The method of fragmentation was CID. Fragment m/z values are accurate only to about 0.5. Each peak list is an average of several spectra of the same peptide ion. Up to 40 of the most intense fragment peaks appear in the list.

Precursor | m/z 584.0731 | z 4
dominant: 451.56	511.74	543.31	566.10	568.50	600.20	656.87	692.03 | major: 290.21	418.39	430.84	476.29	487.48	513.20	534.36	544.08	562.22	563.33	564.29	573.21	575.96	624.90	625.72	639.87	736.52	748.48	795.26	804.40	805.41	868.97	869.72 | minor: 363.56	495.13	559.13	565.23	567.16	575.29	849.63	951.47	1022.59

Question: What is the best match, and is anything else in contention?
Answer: [iTRAQ8plex]-LMEC[Carbamidomethyl]LAILEETFQK[iTRAQ8plex]
Conf.: near certain

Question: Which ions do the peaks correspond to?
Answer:
- b7^2+, 568.50
- y8^2+, 656.87
- y9^2+, 692.03
- y1, 451.56
- y6^2+, 543.31
- y7^2+, 600.20
- b12-H2O^2+, 868.97
- y2^2+, 290.21
- b11^2+, 804.40
- b1, 418.39
- y10^2+, 748.48
- b8^2+, 624.90
- b6, 1022.59
- b5, 951.47

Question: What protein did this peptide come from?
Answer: Glutathione S-transferase U13 (GSTU13, Q9FUS6), residues 133 to 146.

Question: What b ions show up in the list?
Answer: b1, b5, b6, b7, b8 and b11.

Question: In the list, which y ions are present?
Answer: y1, y2, y6, y7, y8, y9 and y10.

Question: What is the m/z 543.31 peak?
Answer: It is y6^2+ at m/z 543.31: the last 6 residues (EETFQK), charge 2+.